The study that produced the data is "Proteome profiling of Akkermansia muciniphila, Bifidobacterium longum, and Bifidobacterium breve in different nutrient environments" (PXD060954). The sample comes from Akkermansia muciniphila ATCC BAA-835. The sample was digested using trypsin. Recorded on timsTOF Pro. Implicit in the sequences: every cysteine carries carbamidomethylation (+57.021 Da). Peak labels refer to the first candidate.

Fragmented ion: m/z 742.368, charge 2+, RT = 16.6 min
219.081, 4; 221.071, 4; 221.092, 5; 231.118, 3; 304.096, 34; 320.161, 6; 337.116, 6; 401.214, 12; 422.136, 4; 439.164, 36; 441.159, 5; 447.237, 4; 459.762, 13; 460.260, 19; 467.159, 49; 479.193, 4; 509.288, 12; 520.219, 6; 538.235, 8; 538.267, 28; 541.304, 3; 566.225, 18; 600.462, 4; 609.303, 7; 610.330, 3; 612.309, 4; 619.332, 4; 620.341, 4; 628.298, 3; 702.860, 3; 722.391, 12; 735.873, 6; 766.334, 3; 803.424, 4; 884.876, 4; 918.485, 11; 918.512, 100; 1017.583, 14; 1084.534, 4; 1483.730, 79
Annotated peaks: 219.081 is a2 | 221.092 is internal GY | 304.096 is b3 | 320.161 is internal GYV | 401.214 is y3 | 439.164 is a4 | 459.762 is y8²⁺ | 467.159 is b4 | 509.288 is y9²⁺ | 538.235 is a5 | 538.267 is y4 | 566.225 is b5 | 609.303 is y5 | 610.330 is y11-H2O²⁺ | 619.332 is y11²⁺ | 722.391 is y6 | 918.512 is y8 | 1017.583 is y9 | 1483.730 is precursor
Possible peptides: {"DMGYVPVLAHPER": "99%"}
PTMs: none | Monoisotopic mass: 1482.7289 Da | Explained intensity: 80% | Backbone bonds with an ion: 8 of 12 | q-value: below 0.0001 | From protein: protein-tyrosine-phosphatase (Amuc_2079, B2UPB7) | Protein's organism: Akkermansia muciniphila | Measured neutral mass: 1482.721 Da